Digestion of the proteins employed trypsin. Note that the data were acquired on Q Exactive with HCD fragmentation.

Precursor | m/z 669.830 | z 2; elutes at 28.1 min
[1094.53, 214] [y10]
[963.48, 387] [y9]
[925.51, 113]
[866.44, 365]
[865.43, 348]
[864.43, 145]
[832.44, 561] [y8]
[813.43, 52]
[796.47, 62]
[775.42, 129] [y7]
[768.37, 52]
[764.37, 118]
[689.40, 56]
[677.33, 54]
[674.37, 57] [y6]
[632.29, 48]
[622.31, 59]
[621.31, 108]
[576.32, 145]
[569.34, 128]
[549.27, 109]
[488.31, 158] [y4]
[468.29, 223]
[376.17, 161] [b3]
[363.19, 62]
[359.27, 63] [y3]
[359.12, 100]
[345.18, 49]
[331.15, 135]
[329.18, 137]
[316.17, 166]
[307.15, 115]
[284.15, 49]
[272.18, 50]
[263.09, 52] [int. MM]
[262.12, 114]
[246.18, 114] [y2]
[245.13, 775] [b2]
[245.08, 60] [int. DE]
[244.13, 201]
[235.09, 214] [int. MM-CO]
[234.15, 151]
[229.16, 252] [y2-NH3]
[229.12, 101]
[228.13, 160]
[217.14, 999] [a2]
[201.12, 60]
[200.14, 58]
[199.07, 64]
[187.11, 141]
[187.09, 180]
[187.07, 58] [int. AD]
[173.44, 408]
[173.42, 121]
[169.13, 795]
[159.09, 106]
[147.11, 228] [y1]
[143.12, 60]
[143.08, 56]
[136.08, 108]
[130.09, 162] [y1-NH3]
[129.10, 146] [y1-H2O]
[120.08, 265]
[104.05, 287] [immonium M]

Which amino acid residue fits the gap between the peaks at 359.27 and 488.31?
Difference 129.04, in line with glutamate (E) (residue mass 129.04).

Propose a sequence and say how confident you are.
LMMMGTADEIVK
How sure: 99%

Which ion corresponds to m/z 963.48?
The signal at m/z 963.48 corresponds to y9, namely the last 9 residues (MGTADEIVK), charge 1+.

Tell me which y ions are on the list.
y1, y2, y3, y4, y6, y7, y8, y9 and y10.